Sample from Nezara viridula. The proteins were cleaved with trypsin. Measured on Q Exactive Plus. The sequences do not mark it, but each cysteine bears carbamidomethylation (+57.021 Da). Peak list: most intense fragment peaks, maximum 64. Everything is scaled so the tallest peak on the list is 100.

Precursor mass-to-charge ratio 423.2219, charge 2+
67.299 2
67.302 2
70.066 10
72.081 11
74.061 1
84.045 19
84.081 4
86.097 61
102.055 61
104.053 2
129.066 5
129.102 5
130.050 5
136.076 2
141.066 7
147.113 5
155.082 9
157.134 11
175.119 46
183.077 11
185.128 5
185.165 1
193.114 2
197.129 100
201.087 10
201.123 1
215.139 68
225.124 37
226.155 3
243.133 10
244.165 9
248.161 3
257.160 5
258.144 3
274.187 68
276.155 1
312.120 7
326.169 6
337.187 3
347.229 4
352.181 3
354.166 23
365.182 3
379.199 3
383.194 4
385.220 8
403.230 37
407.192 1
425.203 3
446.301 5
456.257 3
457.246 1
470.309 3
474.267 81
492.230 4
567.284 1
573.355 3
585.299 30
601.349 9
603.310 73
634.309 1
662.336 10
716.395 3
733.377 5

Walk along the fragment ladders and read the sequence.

The precursor m/z of 423.2219 at charge 2+ translates to a neutral mass of 844.429 Da.

y series read C-terminus first; origin at water plus a proton (19.018):
y1 175.119: +156.101 = R
y2 274.187: +99.068 = V
y3 403.230: +129.043 = E
y4 474.267: +71.037 = A
y5 603.310: +129.043 = E
y6 716.395: +113.085 = L/I
From the end of the y ladder to the whole peptide (MH+): 129.04 = E

The match is ELEAEVR (calculated mass 844.429 Da). The mass differences alone cannot distinguish L from I.

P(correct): 99%
Identified fragments:
| m/z | ion |
|---|---|
| 474.267 | y4 |
| 603.310 | y5 |
| 274.187 | y2 |
| 215.139 | a2 |
| 102.055 | a1 |
| 86.097 | immonium L/I |
| 175.119 | y1 |
| 225.124 | b2-H2O |
| 403.230 | y3 |
| 585.299 | y5-H2O |
| 354.166 | b3-H2O |
| 84.045 | immonium E-H2O |
| 183.077 | internal-EA-H2O |
| 72.081 | immonium V |
| 243.133 | b2 |
| 201.087 | internal-EA |
| 385.220 | y3-H2O |
| 257.160 | y2-NH3 |
| 456.257 | y4-H2O |
| 716.395 | y6 |
| 425.203 | b4-H2O |